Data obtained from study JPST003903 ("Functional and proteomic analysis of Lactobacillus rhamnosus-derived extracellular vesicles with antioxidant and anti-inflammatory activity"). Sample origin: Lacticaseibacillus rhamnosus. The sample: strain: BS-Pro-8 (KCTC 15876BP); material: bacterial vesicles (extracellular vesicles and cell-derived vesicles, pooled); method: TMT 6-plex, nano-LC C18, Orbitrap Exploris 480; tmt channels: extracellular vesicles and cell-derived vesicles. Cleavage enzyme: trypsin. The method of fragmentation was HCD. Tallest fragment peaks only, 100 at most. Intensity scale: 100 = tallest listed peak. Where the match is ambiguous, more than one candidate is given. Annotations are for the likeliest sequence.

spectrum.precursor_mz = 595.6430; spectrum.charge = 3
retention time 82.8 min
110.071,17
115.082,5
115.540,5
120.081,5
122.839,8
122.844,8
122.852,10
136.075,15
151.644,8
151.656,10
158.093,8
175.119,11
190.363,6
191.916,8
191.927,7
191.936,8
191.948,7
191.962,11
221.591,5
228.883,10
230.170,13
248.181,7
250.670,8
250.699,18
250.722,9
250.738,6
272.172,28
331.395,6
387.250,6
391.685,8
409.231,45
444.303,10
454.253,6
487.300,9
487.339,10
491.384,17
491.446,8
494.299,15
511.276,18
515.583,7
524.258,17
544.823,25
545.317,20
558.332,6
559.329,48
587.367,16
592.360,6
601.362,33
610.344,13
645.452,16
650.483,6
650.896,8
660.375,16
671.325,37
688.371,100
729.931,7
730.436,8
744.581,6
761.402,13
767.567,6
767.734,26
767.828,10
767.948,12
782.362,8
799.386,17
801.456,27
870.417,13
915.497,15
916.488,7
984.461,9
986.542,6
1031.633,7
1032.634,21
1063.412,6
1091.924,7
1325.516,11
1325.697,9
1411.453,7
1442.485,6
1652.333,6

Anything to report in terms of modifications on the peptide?
Yes, it has a TMT 6/10/11-plex tag on the N-terminus.

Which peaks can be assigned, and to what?
688.371 [b4], 559.329 [b3], 409.231 [y3], 671.325 [y5], 272.172 [y2], 801.456 [b5], 799.386 [y6], 110.071 [imm(H)], 524.258 [y4], 660.375 [a4], 915.497 [b6], 870.417 [y7], 230.170 [intact tag], 175.119 [y1], 444.303 [b2], 984.461 [y8], 782.362 [y6-NH3], 158.093 [y1-NH3], 391.685 [y6-NH3^2], 986.542 [b7], 120.081 [imm(F)]

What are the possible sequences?
[TMT6plex]-TIDELNAQFDHPR
Probability: 0.99